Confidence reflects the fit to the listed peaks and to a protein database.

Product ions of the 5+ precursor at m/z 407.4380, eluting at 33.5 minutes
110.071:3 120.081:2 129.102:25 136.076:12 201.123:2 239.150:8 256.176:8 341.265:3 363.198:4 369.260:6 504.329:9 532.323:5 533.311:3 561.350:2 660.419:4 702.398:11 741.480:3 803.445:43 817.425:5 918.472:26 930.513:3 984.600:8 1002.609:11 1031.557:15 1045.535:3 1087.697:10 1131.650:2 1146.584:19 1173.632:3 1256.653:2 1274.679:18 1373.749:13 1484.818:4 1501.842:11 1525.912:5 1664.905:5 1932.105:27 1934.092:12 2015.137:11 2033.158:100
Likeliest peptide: VRIYKVKDLDNRGLSRT
Confidence in the match: very high, 99%
PTMs: none
Chemical formula: C88H153N29O26
Calculated mass: 2032.1542 Da
Precursor mass error: -0.3 ppm
Explained intensity: 76%
Bonds covered: 11 of 16
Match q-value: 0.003
What each peak is:
110.071 3 ?
120.081 2 b2-NH3++
129.102 25 ?
136.076 12 imm(Y)
201.123 2 int(LS)
239.150 8 b2-NH3
256.176 8 b2
341.265 3 a3
363.198 4 y3
369.260 6 b3
504.329 9 a4
532.323 5 b4
533.311 3 ?
561.350 2 int(RIYK)
660.419 4 b5
702.398 11 ?
741.480 3 b6-H2O
803.445 43 y7
817.425 5 ?
918.472 26 y8
930.513 3 ?
984.600 8 b8-H2O
1002.609 11 b8
1031.557 15 y9
1045.535 3 ?
1087.697 10 ?
1131.650 2 ?
1146.584 19 y10
1173.632 3 ?
1256.653 2 ?
1274.679 18 y11
1373.749 13 y12
1484.818 4 y13-NH3
1501.842 11 y13
1525.912 5 ?
1664.905 5 y14
1932.105 27 ?
1934.092 12 y16
2015.137 11 ?
2033.158 100 prec

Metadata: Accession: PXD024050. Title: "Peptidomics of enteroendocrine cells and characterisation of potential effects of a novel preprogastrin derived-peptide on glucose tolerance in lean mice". Taxon: Mus musculus. Digestion protocol: none (no protease). The instrument was Q Exactive.